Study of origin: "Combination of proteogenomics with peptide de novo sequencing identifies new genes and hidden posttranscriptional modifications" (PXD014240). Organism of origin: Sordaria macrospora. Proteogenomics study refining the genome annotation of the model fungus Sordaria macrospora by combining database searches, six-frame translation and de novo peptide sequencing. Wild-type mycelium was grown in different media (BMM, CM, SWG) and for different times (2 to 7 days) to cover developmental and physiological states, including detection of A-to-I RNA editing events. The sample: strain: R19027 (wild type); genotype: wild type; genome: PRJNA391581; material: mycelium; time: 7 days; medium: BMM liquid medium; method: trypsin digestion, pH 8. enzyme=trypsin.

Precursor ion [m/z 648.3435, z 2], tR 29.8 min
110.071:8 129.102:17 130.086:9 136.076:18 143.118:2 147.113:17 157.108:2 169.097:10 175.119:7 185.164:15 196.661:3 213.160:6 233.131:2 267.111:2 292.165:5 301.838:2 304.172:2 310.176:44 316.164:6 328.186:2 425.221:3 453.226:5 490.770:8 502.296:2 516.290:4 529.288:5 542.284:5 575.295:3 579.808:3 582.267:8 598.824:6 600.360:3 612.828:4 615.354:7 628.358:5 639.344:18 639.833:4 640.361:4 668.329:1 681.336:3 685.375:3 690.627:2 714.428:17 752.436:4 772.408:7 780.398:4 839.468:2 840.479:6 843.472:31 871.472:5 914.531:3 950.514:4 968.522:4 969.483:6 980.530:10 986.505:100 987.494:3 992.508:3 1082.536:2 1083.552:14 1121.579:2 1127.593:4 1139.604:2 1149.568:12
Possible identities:
1) RFPQVGSVDYK, 0.99
Modified residues: none; Chemical formula: C59H90N16O17; Monoisotopic mass: 1294.6670 Da; Precursor mass error: +4.2 ppm; Cleavages seen: 8 of 10; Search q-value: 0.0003; Protein match: Rieske domain-containing protein (SMACR_07575, A0A8S8ZZE5); Residues: 441-451; Cleavage: one end was not made by the enzyme; Residues whose order the peaks leave open: R1-F2, P3-Q4
Fragment annotation:
110.071 8 unassigned
129.102 17 y1-H2O+
130.086 9 y1-NH3+
136.076 18 immonium Y
143.118 2 unassigned
147.113 17 y1+
157.108 2 unassigned
169.097 10 unassigned
175.119 7 unassigned
185.164 15 unassigned
196.661 3 unassigned
213.160 6 unassigned
233.131 2 unassigned
267.111 2 unassigned
292.165 5 y2-H2O+
301.838 2 unassigned
304.172 2 b2+
310.176 44 y2+
316.164 6 unassigned
328.186 2 unassigned
425.221 3 unassigned
453.226 5 unassigned
490.770 8 unassigned
502.296 2 unassigned
516.290 4 unassigned
529.288 5 b4+
542.284 5 unassigned
575.295 3 b10++
579.808 3 unassigned
582.267 8 unassigned
598.824 6 unassigned
600.360 3 a5+
612.828 4 unassigned
615.354 7 unassigned
628.358 5 b5+
639.344 18 precursor-H2O++
639.833 4 precursor-NH3++
640.361 4 unassigned
668.329 1 y6+
681.336 3 unassigned
685.375 3 b6+
690.627 2 unassigned
714.428 17 unassigned
752.436 4 unassigned
772.408 7 b7+
780.398 4 unassigned
839.468 2 unassigned
840.479 6 unassigned
843.472 31 unassigned
871.472 5 b8+
914.531 3 unassigned
950.514 4 unassigned
968.522 4 unassigned
969.483 6 b9-NH3+
980.530 10 unassigned
986.505 100 b9+
987.494 3 unassigned
992.508 3 y9+
1082.536 2 unassigned
1083.552 14 unassigned
1121.579 2 y10-H2O+
1127.593 4 unassigned
1139.604 2 unassigned
1149.568 12 b10+